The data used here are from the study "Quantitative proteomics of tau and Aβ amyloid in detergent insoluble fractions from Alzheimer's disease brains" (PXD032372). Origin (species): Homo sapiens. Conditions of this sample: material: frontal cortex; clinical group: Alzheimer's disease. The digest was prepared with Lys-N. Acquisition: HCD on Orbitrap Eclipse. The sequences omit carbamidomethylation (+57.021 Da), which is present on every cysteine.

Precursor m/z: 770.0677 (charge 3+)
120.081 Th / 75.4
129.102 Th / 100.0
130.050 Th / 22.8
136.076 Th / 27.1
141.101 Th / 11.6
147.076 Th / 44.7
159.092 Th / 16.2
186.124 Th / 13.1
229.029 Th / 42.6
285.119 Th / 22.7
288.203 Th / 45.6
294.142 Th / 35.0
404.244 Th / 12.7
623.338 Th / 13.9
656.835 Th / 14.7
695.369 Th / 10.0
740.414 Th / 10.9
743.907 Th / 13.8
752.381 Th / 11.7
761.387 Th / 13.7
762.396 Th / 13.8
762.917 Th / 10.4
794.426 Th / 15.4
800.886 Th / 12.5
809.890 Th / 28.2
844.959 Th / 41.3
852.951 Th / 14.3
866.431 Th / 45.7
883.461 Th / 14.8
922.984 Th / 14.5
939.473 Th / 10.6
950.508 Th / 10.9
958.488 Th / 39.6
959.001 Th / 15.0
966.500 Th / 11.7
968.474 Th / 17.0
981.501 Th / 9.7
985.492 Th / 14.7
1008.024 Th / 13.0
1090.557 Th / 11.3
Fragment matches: 147.076 y1 +Q | 294.142 y2 +F | 1090.557 y19^2+ | 809.890 b14^2+ | 866.431 b15^2+ +L | 922.984 b16^2+ +I | 958.488 b17^2+ +A | 1008.024 b18^2+ +V | 130.050 y1-17 | 981.501 y17-18^2+ | 800.886 b14-18^2+ | 120.081 immonium F
Best candidate: KISSPTETERCIESLIAVFQ (90%)
Modifications: only the fixed ones
Chemical formula: C100H166N26O34S
Precursor error: +1.4 ppm
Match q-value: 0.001